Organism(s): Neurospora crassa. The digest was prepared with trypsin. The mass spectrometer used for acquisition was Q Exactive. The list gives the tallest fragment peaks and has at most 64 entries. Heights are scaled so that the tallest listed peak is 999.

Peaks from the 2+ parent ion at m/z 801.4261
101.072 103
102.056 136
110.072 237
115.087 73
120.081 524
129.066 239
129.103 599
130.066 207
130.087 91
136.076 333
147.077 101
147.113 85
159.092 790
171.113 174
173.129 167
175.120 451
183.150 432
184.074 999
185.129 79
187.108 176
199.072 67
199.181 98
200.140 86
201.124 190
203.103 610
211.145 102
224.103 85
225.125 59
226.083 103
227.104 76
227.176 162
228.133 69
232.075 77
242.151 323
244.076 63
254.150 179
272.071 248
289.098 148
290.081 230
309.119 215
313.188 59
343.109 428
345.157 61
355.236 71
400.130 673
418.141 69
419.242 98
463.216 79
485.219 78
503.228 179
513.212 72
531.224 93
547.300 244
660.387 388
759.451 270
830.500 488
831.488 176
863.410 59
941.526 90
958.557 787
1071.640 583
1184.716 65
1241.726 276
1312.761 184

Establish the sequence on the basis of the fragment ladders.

Precursor neutral mass is 1600.838 Da (m/z 801.4261, charge state 2+).

We read the y series from the C-terminus, starting from water plus a proton (19.018):
y1 175.120: +156.102 = R
y3 419.242: +244.122 = possibly F + P, or L/I + M (order not shown)
y4 547.300: +128.058 = Q
y5 660.387: +113.087 = L/I
y6 759.451: +99.064 = V
y7 830.500: +71.049 = A
y8 958.557: +128.057 = Q
y9 1071.640: +113.083 = L/I
y10 1184.716: +113.076 = L/I
y11 1241.726: +57.010 = G
y12 1312.761: +71.035 = A
Intact peptide (MH+) less the final y ion: 289.08 = possibly C(+57.02) + E (order not shown)

b-ion ladder, read starting at the N-terminus, from a single proton (1.007):
b2 290.081: +289.074 = possibly C(+57.02) + E (order not shown)
b? 418.141: +128.060 = possibly Q, or A + G (order not shown)
b? 531.224: +113.083 = L/I

Together the steps give [289.074]AGLLQAVLQ[244.122]R, with each open stretch written as its mass. Each L may be isoleucine.

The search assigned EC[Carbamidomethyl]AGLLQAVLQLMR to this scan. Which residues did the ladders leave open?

The gap of 289.074 is EC[Carbamidomethyl], calculated 289.073.
The gap of 244.122 is LM, calculated 244.125.
Whole peptide: calculated 1600.843 Da, measured 1600.838.

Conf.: 99%
Labelled peaks: Q immonium (101.072), a1 (102.056), y1 (175.120), int. AGL (242.151), b2-H2O (272.071), int. C[Carbamidomethyl]AG (289.098), b2 (290.081), int. LQA (313.188), b3-H2O (343.109), int. LLQ (355.236), b4-H2O (400.130), b4 (418.141), y3 (419.242), a5 (503.228), b5-H2O (513.212), b5 (531.224), y4 (547.300), y5 (660.387), y6 (759.451), y7 (830.500), y8-NH3 (941.526), y8 (958.557), y9 (1071.640), y10 (1184.716), y11 (1241.726), y12 (1312.761)